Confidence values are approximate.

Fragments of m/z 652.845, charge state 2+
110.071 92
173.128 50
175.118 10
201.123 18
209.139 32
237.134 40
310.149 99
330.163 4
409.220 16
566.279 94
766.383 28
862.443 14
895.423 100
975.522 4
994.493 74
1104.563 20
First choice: TVELMEEVAKR
Match probability: 90%
Lower-ranked matches: none
Modified residues: none
Chemical formula: C55H97N15O19S
Monoisotopic mass: 1303.6806 Da
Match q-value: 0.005
Protein match: Isoleucine--tRNA ligase (ileS, Q88Q92)
Position in protein: 492-502
Species: Pseudomonas putida
Precursor neutral mass: 1303.675 Da
Peak assignments:
- 173.128: a2
- 1104.563: y9
- 201.123: b2
- 862.443: y7
- 175.118: y1
- 330.163: b3
- 975.522: y8

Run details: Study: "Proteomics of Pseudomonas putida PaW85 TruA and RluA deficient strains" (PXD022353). Source organism: Pseudomonas putida KT2440. Sample conditions: strain: PaW85 (KT2440 isogenic); material: whole cells; genotype: rluA deletion; medium: M9 glucose + casamino acids; time: mid-log phase. The proteins underwent trypsin digestion. Instrument = LTQ Orbitrap XL.